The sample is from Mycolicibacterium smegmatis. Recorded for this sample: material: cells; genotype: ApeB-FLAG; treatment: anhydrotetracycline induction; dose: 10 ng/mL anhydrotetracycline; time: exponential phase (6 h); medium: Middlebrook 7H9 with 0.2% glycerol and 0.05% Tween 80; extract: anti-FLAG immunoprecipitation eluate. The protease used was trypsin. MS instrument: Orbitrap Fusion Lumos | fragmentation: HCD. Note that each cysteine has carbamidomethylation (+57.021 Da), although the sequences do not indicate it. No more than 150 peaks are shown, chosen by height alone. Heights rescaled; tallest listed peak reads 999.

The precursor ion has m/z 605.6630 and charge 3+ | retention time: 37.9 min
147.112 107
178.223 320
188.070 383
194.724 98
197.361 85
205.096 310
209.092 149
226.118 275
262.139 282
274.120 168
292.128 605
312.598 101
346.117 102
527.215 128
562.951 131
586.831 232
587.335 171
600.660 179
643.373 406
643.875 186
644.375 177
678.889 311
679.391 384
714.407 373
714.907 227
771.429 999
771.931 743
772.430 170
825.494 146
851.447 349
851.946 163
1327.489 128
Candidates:
#1 ICNAALSTPQAIMLRR (confidence 90%)
Modified residues: only the fixed ones
Molecular formula: C76H135N25O22S2
Theoretical neutral mass: 1813.9655 Da
Error: +0.9 ppm
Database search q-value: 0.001
Precursor neutral mass: 1813.967 Da
Labelled peaks:
  226.118 int. PQ
  274.120 b2
  346.117 int. CNA
  586.831 y10^2
  587.335 y10^2 isotope
  643.373 y11^2
  643.875 y11^2 isotope
  644.375 y11^2 2nd isotope
  678.889 y12^2
  679.391 y12^2 isotope
  714.407 y13^2
  714.907 y13^2 isotope
  771.429 y14^2
  771.931 y14^2 isotope
  772.430 y14^2 2nd isotope
  851.447 y15^2
  851.946 y15^2 isotope